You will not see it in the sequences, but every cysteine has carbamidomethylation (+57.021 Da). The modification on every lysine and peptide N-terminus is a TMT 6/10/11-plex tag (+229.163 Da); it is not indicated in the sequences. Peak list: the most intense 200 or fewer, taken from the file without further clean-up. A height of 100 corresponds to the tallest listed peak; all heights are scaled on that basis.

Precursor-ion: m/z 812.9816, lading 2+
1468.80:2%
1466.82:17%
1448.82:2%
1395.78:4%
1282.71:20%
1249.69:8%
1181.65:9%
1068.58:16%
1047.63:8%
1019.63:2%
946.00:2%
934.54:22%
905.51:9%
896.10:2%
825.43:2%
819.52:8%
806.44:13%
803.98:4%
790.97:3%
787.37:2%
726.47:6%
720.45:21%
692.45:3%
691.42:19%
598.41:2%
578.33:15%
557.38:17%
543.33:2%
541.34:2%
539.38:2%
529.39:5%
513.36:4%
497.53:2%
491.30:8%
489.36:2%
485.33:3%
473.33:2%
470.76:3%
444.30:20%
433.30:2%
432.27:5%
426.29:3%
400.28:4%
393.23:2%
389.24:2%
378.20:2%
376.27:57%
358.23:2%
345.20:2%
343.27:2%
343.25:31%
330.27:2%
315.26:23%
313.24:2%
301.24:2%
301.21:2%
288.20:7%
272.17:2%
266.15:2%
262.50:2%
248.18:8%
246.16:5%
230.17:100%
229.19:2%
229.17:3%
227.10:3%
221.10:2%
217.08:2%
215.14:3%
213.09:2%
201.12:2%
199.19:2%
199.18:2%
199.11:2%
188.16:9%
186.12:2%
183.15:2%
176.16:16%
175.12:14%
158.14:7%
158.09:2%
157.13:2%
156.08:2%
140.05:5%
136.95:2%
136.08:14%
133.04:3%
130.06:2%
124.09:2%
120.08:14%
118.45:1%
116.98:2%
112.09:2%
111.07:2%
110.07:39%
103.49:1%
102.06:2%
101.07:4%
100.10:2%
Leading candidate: ITLYVDISDK
Estimated confidence: 99%
Modifications: only the fixed ones
Formula: C69[13C]8H127N13[15N]2O22
Precursor error: -0.2 ppm
Intensity explained: 63%
Cleavages seen: 9 of 9
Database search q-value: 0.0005
Neutral mass: 1623.949 Da
Residues the ladder does not order: none
Ion assignments:
ion	m/z
Imm-Y	136.08
internal IS	201.12
internal TL	215.14
cleaved tag	230.17
a1	315.26
b1	343.25
y1	376.27
internal TLY	378.20
b2-H2O	426.29
b2	444.30
y2	491.30
a3	529.39
b3-H2O	539.38
b3	557.38
y3	578.33
y4	691.42
a4	692.45
b4	720.45
p-H2O 2+	803.98
y5	806.44
b5	819.52
y6	905.51
b6	934.54
a7	1019.63
b7	1047.63
y7	1068.58
y8	1181.65
b9	1249.69
y9	1282.71

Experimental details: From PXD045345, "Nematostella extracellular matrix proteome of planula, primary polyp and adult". organism=Nematostella vectensis. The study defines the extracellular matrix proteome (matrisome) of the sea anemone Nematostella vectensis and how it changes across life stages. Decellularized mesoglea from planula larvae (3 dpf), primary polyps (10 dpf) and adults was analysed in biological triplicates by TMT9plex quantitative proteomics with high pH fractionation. Sample conditions: material: decellularized mesoglea (extracellular matrix). enzyme=trypsin. Spectra were acquired on Q Exactive.